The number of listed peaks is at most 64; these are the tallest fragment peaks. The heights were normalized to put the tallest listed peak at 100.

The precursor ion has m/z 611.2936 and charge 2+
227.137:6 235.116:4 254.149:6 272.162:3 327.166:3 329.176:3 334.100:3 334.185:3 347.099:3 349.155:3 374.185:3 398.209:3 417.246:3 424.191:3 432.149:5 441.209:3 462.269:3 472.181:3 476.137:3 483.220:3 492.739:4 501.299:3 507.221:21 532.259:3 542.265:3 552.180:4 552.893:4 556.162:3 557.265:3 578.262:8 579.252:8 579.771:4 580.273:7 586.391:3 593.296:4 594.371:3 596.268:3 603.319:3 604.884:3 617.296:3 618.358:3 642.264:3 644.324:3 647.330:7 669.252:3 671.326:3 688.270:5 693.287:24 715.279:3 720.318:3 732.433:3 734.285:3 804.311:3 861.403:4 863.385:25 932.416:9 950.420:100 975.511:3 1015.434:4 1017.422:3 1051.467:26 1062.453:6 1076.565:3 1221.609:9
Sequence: [Carbamidomethyl]-LTSGIDAC[Carbamidomethyl]EAK, 0.85
PTMs: carbamidomethylation on the N-terminus and carbamidomethylation on C8
Theoretical neutral mass: 1220.5707 Da
Matched intensity: 55%
Backbone bonds with an ion: 6 of 10
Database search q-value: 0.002
Source protein: Serine/threonine-protein kinase 31 (Stk31, Q99MW1)
Residues: 214-224
Protein's organism: Mus musculus
Precursor neutral mass: 1220.573 Da
Explained peaks:
227.137 6 unassigned
235.116 4 unassigned
254.149 6 b(2)-H2O
272.162 3 b(2)
327.166 3 unassigned
329.176 3 y(3)-H2O
334.100 3 unassigned
334.185 3 unassigned
347.099 3 internal DAC[Carbamidomethyl]
349.155 3 unassigned
374.185 3 unassigned
398.209 3 b(4)-H2O
417.246 3 unassigned
424.191 3 unassigned
432.149 5 unassigned
441.209 3 unassigned
462.269 3 unassigned
472.181 3 unassigned
476.137 3 unassigned
483.220 3 unassigned
492.739 4 unassigned
501.299 3 unassigned
507.221 21 y(4)
532.259 3 unassigned
542.265 3 unassigned
552.180 4 unassigned
552.893 4 unassigned
556.162 3 unassigned
557.265 3 unassigned
578.262 8 y(5)
579.252 8 unassigned
579.771 4 unassigned
580.273 7 unassigned
586.391 3 unassigned
593.296 4 unassigned
594.371 3 unassigned
596.268 3 unassigned
603.319 3 unassigned
604.884 3 unassigned
617.296 3 unassigned
618.358 3 unassigned
642.264 3 unassigned
644.324 3 b(6)
647.330 7 unassigned
669.252 3 unassigned
671.326 3 unassigned
688.270 5 unassigned
693.287 24 y(6)
715.279 3 unassigned
720.318 3 unassigned
732.433 3 unassigned
734.285 3 unassigned
804.311 3 unassigned
861.403 4 unassigned
863.385 25 y(8)
932.416 9 y(9)-H2O
950.420 100 y(9)
975.511 3 unassigned
1015.434 4 unassigned
1017.422 3 unassigned
1051.467 26 y(10)
1062.453 6 unassigned
1076.565 3 unassigned
1221.609 9 unassigned

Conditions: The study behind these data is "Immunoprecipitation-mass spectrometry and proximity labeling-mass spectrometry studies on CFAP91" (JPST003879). The sample under study is from Mus musculus. The study asks which proteins interact with or lie close to the radial spoke 3 protein CFAP91 in mouse testis and sperm. Testis lysates from wild-type mice and from Cfap91 knockout mice rescued with a CFAP91-BioID2-3xFLAG transgene were immunoprecipitated with anti-FLAG. Sperm from the same genotypes were biotin-labelled and streptavidin pull-downs were analysed by LC-MS/MS. Sample conditions: method: nanoLC-MS/MS, timsTOF Pro. The proteins were cleaved with trypsin.